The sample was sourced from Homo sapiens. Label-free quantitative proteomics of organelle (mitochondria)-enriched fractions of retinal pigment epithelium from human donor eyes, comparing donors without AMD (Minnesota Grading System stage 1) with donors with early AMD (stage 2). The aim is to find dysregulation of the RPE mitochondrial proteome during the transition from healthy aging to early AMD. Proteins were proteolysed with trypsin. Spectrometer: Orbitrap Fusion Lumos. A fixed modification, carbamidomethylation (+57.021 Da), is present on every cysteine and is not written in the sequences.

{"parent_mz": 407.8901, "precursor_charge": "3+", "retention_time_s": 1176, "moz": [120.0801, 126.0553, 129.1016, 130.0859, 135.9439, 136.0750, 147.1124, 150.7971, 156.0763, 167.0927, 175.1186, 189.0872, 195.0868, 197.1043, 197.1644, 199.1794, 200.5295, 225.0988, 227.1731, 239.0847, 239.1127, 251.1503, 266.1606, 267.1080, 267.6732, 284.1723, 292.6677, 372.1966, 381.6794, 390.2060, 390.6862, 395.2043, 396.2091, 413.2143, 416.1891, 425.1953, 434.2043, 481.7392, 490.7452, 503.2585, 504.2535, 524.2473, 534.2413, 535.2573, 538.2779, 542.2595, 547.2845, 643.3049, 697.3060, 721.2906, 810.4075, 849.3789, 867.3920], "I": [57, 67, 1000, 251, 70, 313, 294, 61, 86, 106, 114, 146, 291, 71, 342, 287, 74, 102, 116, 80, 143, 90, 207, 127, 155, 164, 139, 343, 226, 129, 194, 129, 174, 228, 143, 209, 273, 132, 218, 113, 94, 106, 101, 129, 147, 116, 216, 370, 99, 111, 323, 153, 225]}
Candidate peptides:
1. KILSHTEEHK (99%)
Elemental formula: C53H88N16O17; Calculated mass: 1220.6513 Da; Precursor error: -2.3 ppm; Intensity explained: 50%; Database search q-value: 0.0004; Source protein: Very-long-chain (3R)-3-hydroxyacyl-CoA dehydratase 2 (HACD2, Q6Y1H2); Position in protein: 242-251; Protein's organism: Homo sapiens
Fragment ions:
129.1016  y1-H2O
643.3049  y5
147.1124  y1
434.2043  y7 2+
130.0859  y1-NH3
413.2143  y3
381.6794  y6-H2O 2+
867.3920  y7
490.7452  y8 2+
547.2845  y9 2+
425.1953  y7-H2O 2+
266.1606  y2-H2O
390.6862  y6 2+
284.1723  y2
849.3789  y7-H2O
538.2779  b9 2+
481.7392  y8-H2O 2+
395.2043  y3-H2O
542.2595  y4
524.2473  y4-H2O